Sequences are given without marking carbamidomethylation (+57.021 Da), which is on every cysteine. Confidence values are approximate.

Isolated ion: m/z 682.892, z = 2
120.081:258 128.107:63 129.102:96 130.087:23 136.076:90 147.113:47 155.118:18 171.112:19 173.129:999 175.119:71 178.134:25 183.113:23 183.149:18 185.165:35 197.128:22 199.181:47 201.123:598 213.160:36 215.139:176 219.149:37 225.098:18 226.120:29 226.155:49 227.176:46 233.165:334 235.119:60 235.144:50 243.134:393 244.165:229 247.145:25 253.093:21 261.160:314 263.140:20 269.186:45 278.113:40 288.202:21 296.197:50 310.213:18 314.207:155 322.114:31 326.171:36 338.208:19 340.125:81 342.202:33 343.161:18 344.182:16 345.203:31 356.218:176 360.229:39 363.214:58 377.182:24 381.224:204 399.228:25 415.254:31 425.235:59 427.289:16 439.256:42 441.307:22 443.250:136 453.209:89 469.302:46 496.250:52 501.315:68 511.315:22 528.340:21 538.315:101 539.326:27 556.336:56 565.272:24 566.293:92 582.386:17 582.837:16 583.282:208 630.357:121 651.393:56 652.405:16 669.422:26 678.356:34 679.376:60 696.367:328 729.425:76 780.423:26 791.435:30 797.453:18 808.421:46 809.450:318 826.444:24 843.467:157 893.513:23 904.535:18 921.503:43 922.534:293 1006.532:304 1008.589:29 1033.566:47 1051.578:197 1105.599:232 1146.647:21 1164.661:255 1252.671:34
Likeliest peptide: TVLELLLSDHPK
Confidence: almost certain
Lower-ranked matches: none close
PTMs: none | Molecular formula: C62H105N15O19 | Cleavages seen: 10 of 11 | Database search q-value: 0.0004 | Stretches of unproven order: T1-V2
Labelled peaks: 147.11 -> y1+; 244.17 -> y2+; 381.22 -> y3+; 496.25 -> y4+; 583.28 -> y5+; 696.37 -> y6+; 809.45 -> y7+; 922.53 -> y8+; 1051.58 -> y9+; 1164.66 -> y10+; 582.84 -> y10++; 201.12 -> b2+; 314.21 -> b3+; 443.25 -> b4+; 556.34 -> b5+; 669.42 -> b6+; 129.10 -> y1-H2O+; 130.09 -> y1-NH3+; 226.16 -> y2-H2O+; 363.21 -> y3-H2O+; 565.27 -> y5-H2O+; 678.36 -> y6-H2O+; 791.44 -> y7-H2O+; 1033.57 -> y9-H2O+; 1146.65 -> y10-H2O+; 183.11 -> b2-H2O+; 296.20 -> b3-H2O+; 425.24 -> b4-H2O+; 173.13 -> a2+; 415.25 -> a4+; 528.34 -> a5+; 185.17 -> VL-CO internal; 199.18 -> LL-CO internal; 213.16 -> VL internal; 215.14 -> LE-CO internal; 225.10 -> DH-CO internal; 227.18 -> LL internal; 235.12 -> HP internal; 243.13 -> LE internal; 253.09 -> DH internal; 322.11 -> SDH-H2O internal; 338.21 -> LEL-H2O internal; 340.13 -> SDH internal; 342.20 -> VLE internal; 356.22 -> LEL internal; 427.29 -> LLLS internal; 453.21 -> LSDH internal; 469.30 -> LELL internal

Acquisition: Protease: trypsin. How were the spectra acquired? On Q Exactive, using HCD.